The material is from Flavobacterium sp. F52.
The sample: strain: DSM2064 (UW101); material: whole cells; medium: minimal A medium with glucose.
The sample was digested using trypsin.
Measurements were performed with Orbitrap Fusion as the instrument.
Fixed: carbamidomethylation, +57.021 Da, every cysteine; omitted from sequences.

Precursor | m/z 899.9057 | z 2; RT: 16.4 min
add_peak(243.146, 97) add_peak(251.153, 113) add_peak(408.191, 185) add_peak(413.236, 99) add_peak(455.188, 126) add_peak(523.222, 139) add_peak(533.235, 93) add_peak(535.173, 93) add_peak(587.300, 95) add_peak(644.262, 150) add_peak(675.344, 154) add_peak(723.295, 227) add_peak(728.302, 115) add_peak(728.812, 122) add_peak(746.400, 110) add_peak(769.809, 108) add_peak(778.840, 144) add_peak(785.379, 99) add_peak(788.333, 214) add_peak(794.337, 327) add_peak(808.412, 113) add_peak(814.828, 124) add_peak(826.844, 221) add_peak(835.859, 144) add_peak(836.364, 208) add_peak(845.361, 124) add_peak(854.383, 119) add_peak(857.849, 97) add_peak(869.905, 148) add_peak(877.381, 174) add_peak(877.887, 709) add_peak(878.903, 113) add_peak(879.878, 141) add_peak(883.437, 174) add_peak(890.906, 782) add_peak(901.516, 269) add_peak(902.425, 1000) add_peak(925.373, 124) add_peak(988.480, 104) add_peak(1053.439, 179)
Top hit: KNTPYAAQMAAEDCTK
Confidence: 99%
Mods: only the fixed ones; Intensity explained: 39%; Cleavages seen: 11 of 15; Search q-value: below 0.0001; Source protein: Small ribosomal subunit protein uS11 (rpsK, A0A1G5J9A0); Protein positions: 55-70; Order not shown by the fragments: P4-A6, A11-E12, C14-T15
Explained peaks:
add_peak(243.146, 97)(b2) add_peak(251.153, 113)(?) add_peak(408.191, 185)(y3) add_peak(413.236, 99)(?) add_peak(455.188, 126)(?) add_peak(523.222, 139)(y4) add_peak(533.235, 93)(?) add_peak(535.173, 93)(?) add_peak(587.300, 95)(?) add_peak(644.262, 150)(?) add_peak(675.344, 154)(b6) add_peak(723.295, 227)(y6) add_peak(728.302, 115)(y13++) add_peak(728.812, 122)(?) add_peak(746.400, 110)(?) add_peak(769.809, 108)(?) add_peak(778.840, 144)(y14++) add_peak(785.379, 99)(?) add_peak(788.333, 214)(?) add_peak(794.337, 327)(y7) add_peak(808.412, 113)(?) add_peak(814.828, 124)(?) add_peak(826.844, 221)(b15++) add_peak(835.859, 144)(y15++) add_peak(836.364, 208)(y15++ isotope) add_peak(845.361, 124)(?) add_peak(854.383, 119)(?) add_peak(857.849, 97)(?) add_peak(869.905, 148)(?) add_peak(877.381, 174)(?) add_peak(877.887, 709)(?) add_peak(878.903, 113)(?) add_peak(879.878, 141)(?) add_peak(883.437, 174)(?) add_peak(890.906, 782)(p-H2O++) add_peak(901.516, 269)(?) add_peak(902.425, 1000)(?) add_peak(925.373, 124)(y8) add_peak(988.480, 104)(?) add_peak(1053.439, 179)(y9)